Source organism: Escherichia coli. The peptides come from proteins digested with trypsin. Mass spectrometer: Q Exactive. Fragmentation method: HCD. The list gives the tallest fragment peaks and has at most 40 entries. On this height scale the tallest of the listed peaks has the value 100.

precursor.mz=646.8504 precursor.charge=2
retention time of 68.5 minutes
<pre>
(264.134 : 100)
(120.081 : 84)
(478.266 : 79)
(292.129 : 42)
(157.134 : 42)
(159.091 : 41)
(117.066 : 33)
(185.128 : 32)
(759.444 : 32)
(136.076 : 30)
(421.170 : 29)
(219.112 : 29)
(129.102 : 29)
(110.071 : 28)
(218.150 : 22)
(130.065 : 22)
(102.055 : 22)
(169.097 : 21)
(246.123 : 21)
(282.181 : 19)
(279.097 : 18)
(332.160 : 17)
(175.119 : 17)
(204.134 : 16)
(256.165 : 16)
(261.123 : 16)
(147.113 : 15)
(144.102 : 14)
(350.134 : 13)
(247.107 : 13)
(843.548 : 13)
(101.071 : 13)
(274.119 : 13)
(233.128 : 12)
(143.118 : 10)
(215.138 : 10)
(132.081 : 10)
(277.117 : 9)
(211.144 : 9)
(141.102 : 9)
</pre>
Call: (+57.02)-SFELPALPYAK - favoured, 70%; else none of these - outside chance, 30%
Peak identities: y1 (147.11), y2 (218.15), y4 (478.27), y7 (759.44), b2 (292.13), b3 (421.17), y1-H2O (129.10), b2-H2O (274.12), a1 (117.07), a2 (264.13), int(PA-CO) (141.10), int(AL-CO) (157.13), int(PA) (169.10), int(AL) (185.13), int(LP) (211.14), int(PY-CO) (233.13), int(PY) (261.12), int(FE) (277.12), int(LPA) (282.18), int(PYA) (332.16), immonium E (102.06), immonium F (120.08), immonium Y (136.08)